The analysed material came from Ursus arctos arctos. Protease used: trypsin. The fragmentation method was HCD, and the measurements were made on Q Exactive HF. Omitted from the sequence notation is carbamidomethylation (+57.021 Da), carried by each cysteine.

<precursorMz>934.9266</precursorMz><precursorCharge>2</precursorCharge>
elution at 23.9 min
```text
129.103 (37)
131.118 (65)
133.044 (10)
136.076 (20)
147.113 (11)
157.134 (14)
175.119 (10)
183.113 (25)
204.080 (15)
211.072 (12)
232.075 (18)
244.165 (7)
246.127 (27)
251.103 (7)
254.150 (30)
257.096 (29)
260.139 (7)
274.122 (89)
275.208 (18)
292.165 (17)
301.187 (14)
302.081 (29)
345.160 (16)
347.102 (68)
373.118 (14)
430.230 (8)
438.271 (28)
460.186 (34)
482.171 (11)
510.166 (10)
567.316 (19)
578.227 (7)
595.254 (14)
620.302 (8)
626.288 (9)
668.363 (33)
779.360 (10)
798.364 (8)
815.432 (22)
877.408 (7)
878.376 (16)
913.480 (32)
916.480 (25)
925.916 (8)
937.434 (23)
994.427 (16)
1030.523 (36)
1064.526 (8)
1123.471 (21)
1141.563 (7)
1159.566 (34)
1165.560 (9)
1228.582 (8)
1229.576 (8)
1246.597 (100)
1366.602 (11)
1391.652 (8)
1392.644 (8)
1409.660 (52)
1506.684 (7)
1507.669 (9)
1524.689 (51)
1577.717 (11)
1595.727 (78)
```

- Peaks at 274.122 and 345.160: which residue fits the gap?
  With a residue mass of 71.037, alanine (A) matches the gap of 71.038.

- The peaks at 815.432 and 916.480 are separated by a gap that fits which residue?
  Observed difference: 101.048. Matching residue: threonine (T). Residue mass: 101.048.

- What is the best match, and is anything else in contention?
  LCADYSENTFTEYKK
How sure: very high

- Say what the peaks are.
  {"y1": 147.113, "y2": 275.208, "y3": 438.271, "y4": 567.316, "y5": 668.363, "y6": 815.432, "y7": 916.480, "y8": 1030.523, "y9": 1159.566, "y10": 1246.597, "y11": 1409.660, "y12": 1524.689, "y13": 1595.727, "y13++": 798.364, "y14++": 878.376, "b2": 274.122, "b3": 345.160, "b4": 460.186, "y1-H2O": 129.103, "y9-H2O": 1141.563, "y10-H2O": 1228.582, "y10-NH3": 1229.576, "y11-H2O": 1391.652, "y11-NH3": 1392.644, "y12-H2O": 1506.684, "y12-NH3": 1507.669, "y13-H2O": 1577.717, "a2": 246.127, "p-H2O++": 925.916, "int(CA-CO)": 204.080, "int(CA)": 232.075, "int(YS)": 251.103, "int(YK)": 292.165, "int(CAD)": 347.102, "int(CADY)": 510.166, "immonium C(cam)": 133.044, "immonium Y": 136.076}

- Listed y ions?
  y1, y2, y3, y4, y5, y6, y7, y8, y9, y10, y11, y12, y13 and y14.

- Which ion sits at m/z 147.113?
  What appears at m/z 147.113 is y1, namely the last residue (K), charge 1+.

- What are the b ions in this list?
  b2, b3 and b4.